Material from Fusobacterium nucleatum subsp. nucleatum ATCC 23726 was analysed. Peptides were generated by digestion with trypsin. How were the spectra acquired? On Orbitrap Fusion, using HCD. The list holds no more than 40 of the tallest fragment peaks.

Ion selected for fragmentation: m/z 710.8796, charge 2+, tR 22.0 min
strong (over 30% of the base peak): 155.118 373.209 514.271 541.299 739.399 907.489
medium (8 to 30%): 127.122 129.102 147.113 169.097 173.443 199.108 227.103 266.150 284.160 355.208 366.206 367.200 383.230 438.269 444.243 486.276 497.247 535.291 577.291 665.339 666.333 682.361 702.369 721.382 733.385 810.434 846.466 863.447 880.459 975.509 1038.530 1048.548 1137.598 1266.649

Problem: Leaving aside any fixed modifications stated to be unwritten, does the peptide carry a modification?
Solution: Yes. What should be reported: an acetaldehyde adduct on the N-terminus.

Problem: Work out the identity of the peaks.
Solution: {"y9": 907.489, "y3": 373.209, "y5": 541.299, "y7": 739.399, "b1": 155.118, "b4": 514.271, "b2": 284.160, "b3": 383.230, "y10": 1038.530, "a1": 127.122, "y11": 1137.598, "int. PAPT": 367.200, "y1": 147.113, "precursor-NH3++": 702.369, "b6": 682.361, "int. PE": 227.103, "y1-H2O": 129.102, "a4": 486.276, "b4-NH3": 497.247, "b10": 1048.548, "int. PAPTPA": 535.291, "b8": 880.459, "b2-H2O": 266.150, "y8": 810.434, "int. PT": 199.108, "b3-NH3": 366.206, "b6-NH3": 665.339, "y4": 444.243, "y7-H2O": 721.382, "y12": 1266.649, "int. PA": 169.097}

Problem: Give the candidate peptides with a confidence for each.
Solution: [+26.0157]-KEVMPAPTPAPEK (confidence 90%)

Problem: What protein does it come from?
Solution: Major outer membrane protein (HMPREF0397_1003, D5RCR8), residues 21 to 33.

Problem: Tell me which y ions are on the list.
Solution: y1, y3, y4, y5, y7, y8, y9, y10, y11 and y12.